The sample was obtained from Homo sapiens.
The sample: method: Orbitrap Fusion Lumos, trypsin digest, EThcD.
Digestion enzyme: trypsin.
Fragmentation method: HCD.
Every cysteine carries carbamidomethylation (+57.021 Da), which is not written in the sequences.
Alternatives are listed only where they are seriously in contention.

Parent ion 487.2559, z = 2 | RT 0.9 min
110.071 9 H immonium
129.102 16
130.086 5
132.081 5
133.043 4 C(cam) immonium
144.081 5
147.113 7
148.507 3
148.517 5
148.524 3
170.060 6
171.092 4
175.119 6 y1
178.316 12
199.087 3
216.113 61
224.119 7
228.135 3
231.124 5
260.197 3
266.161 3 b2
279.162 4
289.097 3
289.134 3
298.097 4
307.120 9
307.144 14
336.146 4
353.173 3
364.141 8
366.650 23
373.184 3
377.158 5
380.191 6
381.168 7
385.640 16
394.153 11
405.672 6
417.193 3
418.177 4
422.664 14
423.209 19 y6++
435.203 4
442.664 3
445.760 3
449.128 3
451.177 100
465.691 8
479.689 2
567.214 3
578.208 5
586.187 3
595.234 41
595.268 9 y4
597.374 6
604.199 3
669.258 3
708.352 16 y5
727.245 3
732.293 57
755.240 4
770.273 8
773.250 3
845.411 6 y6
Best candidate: KHICPYR
Confidence in the match: 0.90
Close rivals: none close
PTMs: only the fixed ones; Chemical formula: C43H68N14O10S; Theoretical neutral mass: 972.4964 Da; Precursor error: +0.9 ppm; Explained intensity: 11%; Bonds covered: 4 of 6; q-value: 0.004; Source protein: Carboxypeptidase M (CPM, P14384); Protein positions: 338-344